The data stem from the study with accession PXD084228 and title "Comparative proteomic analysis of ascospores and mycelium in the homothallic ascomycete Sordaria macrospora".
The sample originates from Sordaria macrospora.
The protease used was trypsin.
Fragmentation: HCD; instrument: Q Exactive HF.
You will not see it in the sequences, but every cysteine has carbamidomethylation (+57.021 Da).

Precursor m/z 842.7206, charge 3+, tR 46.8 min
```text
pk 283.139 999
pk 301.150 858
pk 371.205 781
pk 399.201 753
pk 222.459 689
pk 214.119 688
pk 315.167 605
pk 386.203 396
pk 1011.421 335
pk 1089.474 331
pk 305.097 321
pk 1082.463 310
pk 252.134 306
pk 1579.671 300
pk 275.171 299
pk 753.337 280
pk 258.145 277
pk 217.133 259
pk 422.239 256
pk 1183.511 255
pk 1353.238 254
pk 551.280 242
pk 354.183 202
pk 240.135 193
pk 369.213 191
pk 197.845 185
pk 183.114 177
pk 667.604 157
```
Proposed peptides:
1) VNSIAPGPFPSEM(+15.99)TAEESDEFQK (prob. 90%)
Modified residues: oxidation on M13
Molecular formula: C109H164N26O41S
Mass error: +5.2 ppm
Intensity explained: 67%
Bonds covered: 9 of 22
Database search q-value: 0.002
Precursor neutral mass: 2525.140 Da
Identified fragments: b2 (214.119); internal-PGP (252.134); y2-NH3 (258.145); y2 (275.171); b3-H2O (283.139); b3 (301.150); internal-NSI (315.167); internal-SIAP (369.213); internal-NSIA (386.203); internal-PGPF (399.201); y3 (422.239); y4 (551.280); y6 (753.337); y8 (1011.421); y9 (1082.463); y10 (1183.511); y14-CH4SO (1579.671)